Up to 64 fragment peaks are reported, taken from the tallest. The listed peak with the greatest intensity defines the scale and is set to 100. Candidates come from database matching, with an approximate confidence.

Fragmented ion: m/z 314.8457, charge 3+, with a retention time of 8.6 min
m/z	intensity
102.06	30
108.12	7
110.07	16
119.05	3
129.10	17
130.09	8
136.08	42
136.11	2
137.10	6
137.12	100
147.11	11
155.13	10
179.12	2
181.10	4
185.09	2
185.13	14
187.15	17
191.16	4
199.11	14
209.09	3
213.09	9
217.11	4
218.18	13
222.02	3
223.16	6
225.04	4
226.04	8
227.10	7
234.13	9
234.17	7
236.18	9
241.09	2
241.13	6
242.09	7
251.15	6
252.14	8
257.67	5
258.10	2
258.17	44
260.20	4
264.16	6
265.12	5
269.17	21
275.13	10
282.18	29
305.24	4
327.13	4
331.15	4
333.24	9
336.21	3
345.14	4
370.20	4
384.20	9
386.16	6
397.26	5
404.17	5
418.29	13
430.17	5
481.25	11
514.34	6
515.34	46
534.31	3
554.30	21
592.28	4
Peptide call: K[Label:13C(6)15N(2)]VPEPDNK[Label:13C(6)15N(2)] (0.90)
Theoretical neutral mass: 941.5153 Da
Precursor error: -0.0 ppm
Intensity explained: 33%
Bonds covered: 6 of 7
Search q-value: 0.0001
Taxon: Homo sapiens
Precursor neutral mass: 941.515 Da
Labelled peaks:
immonium E	102.06
y1-H2O	137.12
y1	155.13
b2-H2O	218.18
b2	236.18
y4++	241.13
y2-NH3	252.14
y2	269.17
a3	305.24
b3	333.24
y3	384.20
y4	481.25
y5-H2O	592.28

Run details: The sample was obtained from Homo sapiens. The protease here was trypsin. Acquisition: HCD on Q Exactive.